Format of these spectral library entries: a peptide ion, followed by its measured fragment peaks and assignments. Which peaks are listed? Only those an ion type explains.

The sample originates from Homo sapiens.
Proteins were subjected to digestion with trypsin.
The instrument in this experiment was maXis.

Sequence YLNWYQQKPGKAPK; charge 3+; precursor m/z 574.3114
249.160 | 97 a2
315.202 | 61 y3
354.214 | 126 internal-QKP
391.198 | 48 b3
464.195 | 75 internal-NWY
597.373 | 415 y6
836.500 | 133 y8-NH3
853.526 | 155 y8
1144.651 | 417 y10
1330.724 | 317 y11
1444.772 | 1000 y12
Assignment confidence: high, 99%